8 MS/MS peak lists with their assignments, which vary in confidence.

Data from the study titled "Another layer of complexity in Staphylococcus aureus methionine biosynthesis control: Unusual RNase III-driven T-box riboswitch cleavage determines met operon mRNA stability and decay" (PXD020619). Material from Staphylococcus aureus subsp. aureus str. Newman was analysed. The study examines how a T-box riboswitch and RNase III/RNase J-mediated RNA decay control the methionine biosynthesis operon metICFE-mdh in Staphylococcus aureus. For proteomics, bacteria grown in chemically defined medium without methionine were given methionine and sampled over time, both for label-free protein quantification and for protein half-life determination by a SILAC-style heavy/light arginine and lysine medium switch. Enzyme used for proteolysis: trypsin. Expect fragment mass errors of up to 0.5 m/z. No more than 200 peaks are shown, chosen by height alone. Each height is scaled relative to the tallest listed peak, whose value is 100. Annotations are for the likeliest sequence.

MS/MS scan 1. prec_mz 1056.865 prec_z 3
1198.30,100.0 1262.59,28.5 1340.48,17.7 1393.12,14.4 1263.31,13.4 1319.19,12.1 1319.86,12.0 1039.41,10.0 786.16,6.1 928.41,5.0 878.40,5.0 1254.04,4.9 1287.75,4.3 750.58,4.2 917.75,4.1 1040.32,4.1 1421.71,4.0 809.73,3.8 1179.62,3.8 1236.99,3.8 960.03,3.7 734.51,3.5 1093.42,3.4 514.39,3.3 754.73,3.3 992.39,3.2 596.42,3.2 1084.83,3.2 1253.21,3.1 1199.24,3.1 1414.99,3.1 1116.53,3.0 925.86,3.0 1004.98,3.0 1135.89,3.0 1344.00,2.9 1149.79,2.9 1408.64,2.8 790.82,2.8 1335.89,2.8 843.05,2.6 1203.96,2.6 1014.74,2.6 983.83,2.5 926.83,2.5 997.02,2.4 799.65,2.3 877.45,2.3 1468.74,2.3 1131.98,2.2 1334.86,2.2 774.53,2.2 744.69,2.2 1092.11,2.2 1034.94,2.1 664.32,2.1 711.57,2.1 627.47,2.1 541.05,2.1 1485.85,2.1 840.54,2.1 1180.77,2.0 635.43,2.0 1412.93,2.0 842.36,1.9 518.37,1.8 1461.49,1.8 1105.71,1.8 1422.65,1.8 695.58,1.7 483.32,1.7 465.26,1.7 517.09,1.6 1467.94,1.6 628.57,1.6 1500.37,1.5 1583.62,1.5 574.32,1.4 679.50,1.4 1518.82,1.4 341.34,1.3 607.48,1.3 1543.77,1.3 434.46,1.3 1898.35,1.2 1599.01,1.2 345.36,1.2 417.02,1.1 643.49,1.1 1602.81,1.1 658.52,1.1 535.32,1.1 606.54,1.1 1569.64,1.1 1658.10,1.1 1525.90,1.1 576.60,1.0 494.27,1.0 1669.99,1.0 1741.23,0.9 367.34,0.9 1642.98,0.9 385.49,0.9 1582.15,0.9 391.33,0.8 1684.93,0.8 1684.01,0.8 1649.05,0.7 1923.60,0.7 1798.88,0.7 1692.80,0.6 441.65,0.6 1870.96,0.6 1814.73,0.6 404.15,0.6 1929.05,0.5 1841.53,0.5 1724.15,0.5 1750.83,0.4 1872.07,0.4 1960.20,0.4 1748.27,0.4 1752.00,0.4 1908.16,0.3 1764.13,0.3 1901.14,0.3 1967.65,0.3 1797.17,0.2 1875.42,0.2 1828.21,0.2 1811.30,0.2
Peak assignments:
596.42  y5
635.43  b5
750.58  b12(2+)
786.16  b13(2+)
928.41  b16(2+)
1198.30  y10
1199.24  y10 iso1
1468.74  y13-17
1485.85  y13
Sequence: NYIMIEEK[+8.0142]PMEIALATDNPYEVLEQAK[+8.0142] - moderate

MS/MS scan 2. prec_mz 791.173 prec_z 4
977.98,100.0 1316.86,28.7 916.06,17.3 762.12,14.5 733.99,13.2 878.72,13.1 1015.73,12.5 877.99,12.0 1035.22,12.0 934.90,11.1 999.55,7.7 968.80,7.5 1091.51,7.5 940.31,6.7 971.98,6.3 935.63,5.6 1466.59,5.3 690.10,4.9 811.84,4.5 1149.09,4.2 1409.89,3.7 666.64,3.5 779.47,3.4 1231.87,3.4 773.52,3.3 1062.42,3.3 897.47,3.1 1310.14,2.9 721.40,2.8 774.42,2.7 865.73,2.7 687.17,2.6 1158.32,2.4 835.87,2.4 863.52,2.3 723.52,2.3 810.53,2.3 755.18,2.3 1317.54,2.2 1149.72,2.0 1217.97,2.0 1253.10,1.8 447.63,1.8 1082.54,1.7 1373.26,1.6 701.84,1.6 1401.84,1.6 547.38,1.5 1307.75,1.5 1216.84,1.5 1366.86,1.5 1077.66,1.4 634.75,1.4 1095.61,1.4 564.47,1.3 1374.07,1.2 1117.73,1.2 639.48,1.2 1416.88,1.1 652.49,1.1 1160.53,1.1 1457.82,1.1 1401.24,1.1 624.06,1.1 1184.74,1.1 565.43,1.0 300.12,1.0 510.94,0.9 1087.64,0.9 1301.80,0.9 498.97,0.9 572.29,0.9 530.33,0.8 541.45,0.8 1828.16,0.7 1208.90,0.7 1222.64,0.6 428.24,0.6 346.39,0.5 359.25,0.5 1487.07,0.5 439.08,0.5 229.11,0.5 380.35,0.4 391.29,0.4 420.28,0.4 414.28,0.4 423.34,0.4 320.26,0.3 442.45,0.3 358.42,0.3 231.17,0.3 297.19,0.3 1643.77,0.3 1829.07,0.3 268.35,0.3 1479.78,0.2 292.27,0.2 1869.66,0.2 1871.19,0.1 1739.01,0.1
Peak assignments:
865.73  y8
916.06  b24(3+)
934.90  b25(3+)
935.63  b16(2+)
977.98  b26(3+)
999.55  b17(2+)
1015.73  b27(3+)
1035.22  b18(2+)
1091.51  b19(2+)
1149.09  b20(2+)
1316.86  b23(2+)
1466.59  b26(2+)
Sequence: LSLGVENYEDIER[+10.0083]DIIQALDK[+8.0142]AQIGEIV - high

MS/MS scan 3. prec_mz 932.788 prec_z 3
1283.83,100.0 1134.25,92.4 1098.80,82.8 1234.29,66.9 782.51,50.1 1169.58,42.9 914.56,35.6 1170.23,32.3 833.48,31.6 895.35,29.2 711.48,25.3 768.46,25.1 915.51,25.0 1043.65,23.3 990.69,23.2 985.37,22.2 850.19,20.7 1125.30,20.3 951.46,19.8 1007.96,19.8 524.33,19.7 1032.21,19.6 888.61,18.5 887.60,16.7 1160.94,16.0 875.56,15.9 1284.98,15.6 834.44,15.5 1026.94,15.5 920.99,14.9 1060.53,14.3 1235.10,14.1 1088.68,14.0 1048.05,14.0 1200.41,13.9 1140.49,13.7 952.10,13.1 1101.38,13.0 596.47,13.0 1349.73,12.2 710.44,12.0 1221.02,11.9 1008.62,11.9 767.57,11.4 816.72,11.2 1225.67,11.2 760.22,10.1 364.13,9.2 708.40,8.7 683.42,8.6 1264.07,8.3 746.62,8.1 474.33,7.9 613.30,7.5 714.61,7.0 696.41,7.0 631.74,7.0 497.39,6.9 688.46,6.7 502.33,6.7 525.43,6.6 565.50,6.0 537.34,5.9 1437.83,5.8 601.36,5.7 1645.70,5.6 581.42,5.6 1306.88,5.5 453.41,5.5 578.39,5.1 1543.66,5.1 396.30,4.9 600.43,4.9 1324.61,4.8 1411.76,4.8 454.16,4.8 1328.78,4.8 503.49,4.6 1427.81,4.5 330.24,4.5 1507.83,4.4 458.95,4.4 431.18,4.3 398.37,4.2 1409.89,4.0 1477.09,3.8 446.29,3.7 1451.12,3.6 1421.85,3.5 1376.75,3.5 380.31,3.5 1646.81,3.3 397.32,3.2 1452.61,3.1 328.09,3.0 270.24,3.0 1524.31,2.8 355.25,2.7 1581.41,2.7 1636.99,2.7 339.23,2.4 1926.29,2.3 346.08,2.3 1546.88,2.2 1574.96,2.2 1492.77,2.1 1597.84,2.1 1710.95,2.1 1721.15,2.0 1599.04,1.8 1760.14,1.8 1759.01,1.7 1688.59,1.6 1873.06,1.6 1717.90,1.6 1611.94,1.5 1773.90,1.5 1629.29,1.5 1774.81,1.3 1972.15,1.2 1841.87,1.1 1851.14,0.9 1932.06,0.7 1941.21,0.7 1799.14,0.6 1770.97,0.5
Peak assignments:
270.24  y2
330.24  b3
380.31  y3-18
398.37  y3
497.39  y4
502.33  a5
578.39  y5-18
596.47  y5
601.36  b6
711.48  y6
714.61  b13(2+)
768.46  y13(2+)
782.51  y7
887.60  b16(2+)
895.35  y8
951.46  b17(2+)
990.69  y17(2+)
1007.96  b18(2+)
1043.65  b19(2+) or b10-18
1048.05  y18(2+)
1098.80  y19(2+)
1101.38  b20(2+)
1125.30  y20-18(2+)
1134.25  y20(2+)
1169.58  y21(2+)
1200.41  b22(2+)
1234.29  y22(2+)
1264.07  b23(2+)
1283.83  y23(2+)
1427.81  b13
1574.96  b14
1645.70  b15
1646.81  b15 iso1
1773.90  b16
1774.81  b16 iso1
1851.14  y16
Sequence: VMVEAATDEDAER[+10.0083]FAQQIADVVQDK[+8.0142] - very high

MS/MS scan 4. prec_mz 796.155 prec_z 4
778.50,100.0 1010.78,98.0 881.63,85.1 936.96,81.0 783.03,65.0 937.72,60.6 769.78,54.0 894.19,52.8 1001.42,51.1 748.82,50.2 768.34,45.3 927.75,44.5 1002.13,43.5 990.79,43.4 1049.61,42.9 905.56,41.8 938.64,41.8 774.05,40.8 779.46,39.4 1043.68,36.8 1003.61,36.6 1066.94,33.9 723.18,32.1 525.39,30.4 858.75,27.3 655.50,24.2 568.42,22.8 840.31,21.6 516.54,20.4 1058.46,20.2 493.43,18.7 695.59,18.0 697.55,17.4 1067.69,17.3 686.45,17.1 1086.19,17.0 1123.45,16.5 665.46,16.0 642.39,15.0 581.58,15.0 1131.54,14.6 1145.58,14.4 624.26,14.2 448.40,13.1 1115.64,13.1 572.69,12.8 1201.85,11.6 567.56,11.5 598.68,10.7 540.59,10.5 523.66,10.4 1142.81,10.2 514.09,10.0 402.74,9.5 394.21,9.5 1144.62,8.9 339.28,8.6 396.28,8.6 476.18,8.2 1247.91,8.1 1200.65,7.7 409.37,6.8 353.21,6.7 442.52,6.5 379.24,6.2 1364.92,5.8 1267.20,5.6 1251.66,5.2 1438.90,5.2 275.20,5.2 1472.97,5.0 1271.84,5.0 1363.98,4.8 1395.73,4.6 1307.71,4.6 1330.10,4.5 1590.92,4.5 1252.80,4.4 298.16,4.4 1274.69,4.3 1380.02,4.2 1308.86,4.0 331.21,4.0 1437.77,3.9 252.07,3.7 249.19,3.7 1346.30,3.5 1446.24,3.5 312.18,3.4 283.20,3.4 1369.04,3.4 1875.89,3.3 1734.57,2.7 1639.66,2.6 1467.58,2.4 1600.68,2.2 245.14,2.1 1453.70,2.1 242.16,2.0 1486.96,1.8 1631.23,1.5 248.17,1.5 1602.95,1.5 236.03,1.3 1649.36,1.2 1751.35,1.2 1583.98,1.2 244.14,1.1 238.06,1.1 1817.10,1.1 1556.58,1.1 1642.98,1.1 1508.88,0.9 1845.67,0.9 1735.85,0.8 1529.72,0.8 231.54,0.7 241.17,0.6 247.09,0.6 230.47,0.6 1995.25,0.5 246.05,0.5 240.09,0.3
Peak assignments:
525.39  b9(2+)
655.50  b11(2+)
665.46  y5
769.78  b13(2+)
881.63  y7
894.19  b15(2+)
936.96  y16(2+)
1001.42  b17(2+)
1010.78  y17(2+)
1049.61  b9
1058.46  b18(2+) or y18-18(2+)
1066.94  y18(2+)
1067.69  y9
1131.54  y19(2+)
1144.62  b10-18
1395.73  y12
1508.88  y13
Sequence: QIK[+8.0142]VEEGQEIFVEK[+8.0142]LDVNEGDTFTFDK[+8.0142] - very high

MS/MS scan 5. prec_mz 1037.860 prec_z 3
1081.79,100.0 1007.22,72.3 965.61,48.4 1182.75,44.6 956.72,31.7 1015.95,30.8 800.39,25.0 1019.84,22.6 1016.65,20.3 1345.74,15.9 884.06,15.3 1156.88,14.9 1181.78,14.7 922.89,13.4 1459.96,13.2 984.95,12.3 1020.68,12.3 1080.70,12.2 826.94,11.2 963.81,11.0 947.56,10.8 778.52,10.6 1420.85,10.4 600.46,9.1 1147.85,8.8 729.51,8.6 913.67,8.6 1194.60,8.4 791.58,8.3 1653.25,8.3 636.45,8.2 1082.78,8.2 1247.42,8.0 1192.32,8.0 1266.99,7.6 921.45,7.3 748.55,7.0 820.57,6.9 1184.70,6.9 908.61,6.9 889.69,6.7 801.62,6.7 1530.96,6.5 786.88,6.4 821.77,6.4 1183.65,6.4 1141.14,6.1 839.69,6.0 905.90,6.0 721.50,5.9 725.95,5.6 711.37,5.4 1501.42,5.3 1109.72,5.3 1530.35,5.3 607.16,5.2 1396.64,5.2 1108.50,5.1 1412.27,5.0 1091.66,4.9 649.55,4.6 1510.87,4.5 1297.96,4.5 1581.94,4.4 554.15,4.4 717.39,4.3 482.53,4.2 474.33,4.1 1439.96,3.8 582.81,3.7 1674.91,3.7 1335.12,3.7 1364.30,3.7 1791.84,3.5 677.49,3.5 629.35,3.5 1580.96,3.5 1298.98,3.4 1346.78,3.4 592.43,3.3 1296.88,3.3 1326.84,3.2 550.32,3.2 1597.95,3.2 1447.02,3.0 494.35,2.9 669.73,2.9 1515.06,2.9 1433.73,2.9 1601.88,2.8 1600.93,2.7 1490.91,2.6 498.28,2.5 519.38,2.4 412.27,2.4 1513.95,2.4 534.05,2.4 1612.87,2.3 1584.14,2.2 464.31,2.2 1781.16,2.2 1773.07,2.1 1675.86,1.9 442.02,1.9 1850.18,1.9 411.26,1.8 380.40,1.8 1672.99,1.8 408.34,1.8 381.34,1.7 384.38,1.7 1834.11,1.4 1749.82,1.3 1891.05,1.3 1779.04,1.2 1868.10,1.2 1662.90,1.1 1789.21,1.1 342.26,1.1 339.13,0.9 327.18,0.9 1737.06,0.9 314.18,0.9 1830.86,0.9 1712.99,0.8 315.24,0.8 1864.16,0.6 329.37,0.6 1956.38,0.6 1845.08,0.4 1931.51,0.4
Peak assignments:
519.38  b5-18
600.46  y5
636.45  b6
729.51  y6
791.58  b16(2+)
800.39  y7
820.57  b8
826.94  b17(2+)
884.06  b18(2+)
913.67  y8
956.72  b19-18(2+)
965.61  b19(2+)
1007.22  b20-18(2+)
1015.95  b20(2+)
1081.79  y10
1082.78  y10 iso1
1147.85  b23-18(2+)
1156.88  b23(2+)
1182.75  y11
1183.65  y11 iso1
1192.32  b24(2+)
1194.60  b11
1345.74  y12
1346.78  y12 iso1
1364.30  b27(2+)
1420.85  b28(2+)
1439.96  b14
1459.96  y13
1510.87  b15
1513.95  y14-17
1530.96  y14
1581.94  b16
1672.99  y16
Sequence: GSER[+10.0083]PVAILC[+57.0215]TSGTAAANYTPAIAESQISR[+10.0083] - very high

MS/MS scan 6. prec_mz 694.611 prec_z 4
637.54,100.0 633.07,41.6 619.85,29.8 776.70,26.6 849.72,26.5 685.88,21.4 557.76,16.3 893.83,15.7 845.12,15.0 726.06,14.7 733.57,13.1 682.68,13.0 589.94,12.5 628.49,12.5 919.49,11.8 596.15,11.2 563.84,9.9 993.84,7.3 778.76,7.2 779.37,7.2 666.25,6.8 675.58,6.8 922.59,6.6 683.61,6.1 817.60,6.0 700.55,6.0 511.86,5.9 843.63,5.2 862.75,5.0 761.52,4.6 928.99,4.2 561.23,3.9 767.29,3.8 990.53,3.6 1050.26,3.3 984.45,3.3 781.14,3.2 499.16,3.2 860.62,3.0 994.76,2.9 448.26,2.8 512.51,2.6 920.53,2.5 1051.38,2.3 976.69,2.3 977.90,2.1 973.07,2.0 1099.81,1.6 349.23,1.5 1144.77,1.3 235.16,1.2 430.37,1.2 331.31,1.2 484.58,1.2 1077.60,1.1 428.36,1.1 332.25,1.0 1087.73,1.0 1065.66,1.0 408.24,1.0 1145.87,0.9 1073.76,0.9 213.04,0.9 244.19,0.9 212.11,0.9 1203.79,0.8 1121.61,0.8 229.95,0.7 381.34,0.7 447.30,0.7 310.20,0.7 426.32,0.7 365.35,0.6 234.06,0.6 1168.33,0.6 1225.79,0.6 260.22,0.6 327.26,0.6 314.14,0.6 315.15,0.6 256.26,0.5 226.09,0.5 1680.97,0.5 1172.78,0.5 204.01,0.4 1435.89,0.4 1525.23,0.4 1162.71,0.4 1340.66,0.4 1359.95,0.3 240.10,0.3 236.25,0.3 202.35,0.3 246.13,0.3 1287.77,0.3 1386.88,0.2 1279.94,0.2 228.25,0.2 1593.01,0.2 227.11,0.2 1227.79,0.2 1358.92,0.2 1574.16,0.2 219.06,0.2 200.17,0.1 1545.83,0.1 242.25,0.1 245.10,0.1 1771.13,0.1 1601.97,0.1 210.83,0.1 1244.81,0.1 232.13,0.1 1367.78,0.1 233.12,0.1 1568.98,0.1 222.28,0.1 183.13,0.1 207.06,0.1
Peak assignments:
499.16  y5
511.86  y9(2+)
557.76  y15-18(3+)
561.23  b5-17
563.84  y15(3+)
596.15  y16(3+)
619.85  y17(3+)
628.49  y6
675.58  y12(2+)
700.55  y19(3+)
726.06  y13(2+)
733.57  y20(3+)
776.70  y14(2+)
845.12  y15(2+)
849.72  y23(3+)
893.83  y16(2+)
919.49  b8
920.53  b8 iso1
928.99  y17(2+)
984.45  y18-18(2+)
990.53  b9
993.84  y18(2+)
1050.26  y19(2+)
Sequence: NDPDK[+8.0142]VLEAPHTTVIDR[+10.0083]LDEATAAR[+10.0083] - very high

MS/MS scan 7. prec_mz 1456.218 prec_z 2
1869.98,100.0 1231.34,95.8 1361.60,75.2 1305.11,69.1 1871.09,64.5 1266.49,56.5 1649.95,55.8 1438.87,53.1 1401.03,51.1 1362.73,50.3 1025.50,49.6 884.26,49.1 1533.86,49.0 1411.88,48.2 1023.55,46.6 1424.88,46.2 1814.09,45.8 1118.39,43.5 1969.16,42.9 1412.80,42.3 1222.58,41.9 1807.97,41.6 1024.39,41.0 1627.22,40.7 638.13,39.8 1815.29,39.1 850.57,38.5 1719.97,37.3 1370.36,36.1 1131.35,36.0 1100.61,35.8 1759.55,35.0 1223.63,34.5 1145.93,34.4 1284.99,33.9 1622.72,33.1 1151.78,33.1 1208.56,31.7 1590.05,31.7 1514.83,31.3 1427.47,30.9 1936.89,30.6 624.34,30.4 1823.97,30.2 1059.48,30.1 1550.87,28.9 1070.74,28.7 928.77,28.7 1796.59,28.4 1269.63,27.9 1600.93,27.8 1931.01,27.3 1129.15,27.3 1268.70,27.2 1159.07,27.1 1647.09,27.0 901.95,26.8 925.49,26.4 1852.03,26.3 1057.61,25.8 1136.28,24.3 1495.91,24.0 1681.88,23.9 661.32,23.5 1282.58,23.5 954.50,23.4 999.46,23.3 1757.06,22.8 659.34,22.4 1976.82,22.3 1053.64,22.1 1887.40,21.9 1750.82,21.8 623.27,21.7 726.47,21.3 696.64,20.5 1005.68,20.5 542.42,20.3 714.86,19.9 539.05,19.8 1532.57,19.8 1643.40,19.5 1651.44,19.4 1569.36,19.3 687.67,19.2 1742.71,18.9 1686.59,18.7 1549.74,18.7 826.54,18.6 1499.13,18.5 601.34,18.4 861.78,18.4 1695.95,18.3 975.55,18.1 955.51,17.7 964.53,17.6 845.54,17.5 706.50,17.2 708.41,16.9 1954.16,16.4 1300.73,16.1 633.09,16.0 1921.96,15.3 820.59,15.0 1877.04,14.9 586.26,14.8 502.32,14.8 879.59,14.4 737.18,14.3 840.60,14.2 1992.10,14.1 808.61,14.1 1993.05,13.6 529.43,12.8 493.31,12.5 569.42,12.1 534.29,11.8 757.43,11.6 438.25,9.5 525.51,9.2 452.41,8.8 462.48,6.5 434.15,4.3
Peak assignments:
438.25  y4
601.34  y5
757.43  a8
925.49  b10-18
999.46  y9
1053.64  y10-17
1070.74  y10
1268.70  y12
1742.71  b18
1823.97  b19-18
1852.03  y18-18
1869.98  y18
1871.09  y18 iso1
1969.16  y19
Sequence: GVSVEAELGTVGGQEDDVVADGIIYADPK[+8.0142] - high

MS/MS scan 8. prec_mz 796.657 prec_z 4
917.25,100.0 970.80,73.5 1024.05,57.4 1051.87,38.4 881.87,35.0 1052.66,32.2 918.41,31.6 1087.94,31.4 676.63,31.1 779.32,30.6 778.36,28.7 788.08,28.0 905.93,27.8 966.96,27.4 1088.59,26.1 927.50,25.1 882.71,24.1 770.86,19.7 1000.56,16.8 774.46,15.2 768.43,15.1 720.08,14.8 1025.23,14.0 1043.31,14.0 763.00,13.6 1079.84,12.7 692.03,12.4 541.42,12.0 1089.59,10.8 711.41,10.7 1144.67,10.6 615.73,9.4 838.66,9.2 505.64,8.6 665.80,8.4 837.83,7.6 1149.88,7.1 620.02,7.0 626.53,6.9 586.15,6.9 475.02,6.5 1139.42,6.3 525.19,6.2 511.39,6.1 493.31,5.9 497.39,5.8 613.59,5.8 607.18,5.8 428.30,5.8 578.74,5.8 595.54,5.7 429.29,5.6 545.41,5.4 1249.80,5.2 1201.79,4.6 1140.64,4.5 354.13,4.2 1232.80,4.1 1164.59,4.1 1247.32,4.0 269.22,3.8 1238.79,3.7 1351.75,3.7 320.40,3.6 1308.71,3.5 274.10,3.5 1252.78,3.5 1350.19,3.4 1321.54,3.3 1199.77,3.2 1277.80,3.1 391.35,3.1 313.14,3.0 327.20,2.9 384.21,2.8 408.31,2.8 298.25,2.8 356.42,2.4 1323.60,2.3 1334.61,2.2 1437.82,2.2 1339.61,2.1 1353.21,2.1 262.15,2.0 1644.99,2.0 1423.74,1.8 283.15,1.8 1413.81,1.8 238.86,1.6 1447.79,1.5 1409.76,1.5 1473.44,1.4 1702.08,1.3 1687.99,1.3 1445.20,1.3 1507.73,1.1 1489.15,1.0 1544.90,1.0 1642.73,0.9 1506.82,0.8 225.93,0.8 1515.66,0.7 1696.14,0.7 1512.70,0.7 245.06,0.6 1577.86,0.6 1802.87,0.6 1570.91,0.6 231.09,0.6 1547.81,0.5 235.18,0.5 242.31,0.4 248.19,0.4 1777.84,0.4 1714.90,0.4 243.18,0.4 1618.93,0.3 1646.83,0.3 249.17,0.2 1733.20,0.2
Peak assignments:
327.20  y3
505.64  b9(2+)
541.42  b10(2+)
676.63  b13(2+)
837.83  y16(2+)
917.25  y18(2+)
966.96  y19(2+)
1043.31  y21-18(2+)
1051.87  y21(2+)
1087.94  y22(2+)
1252.78  b12
1334.61  b13-17
1351.75  b13
Sequence: THIPDSFVIAGNVGTPEGVR[+10.0083]ELENAGADATK[+8.0142] - very low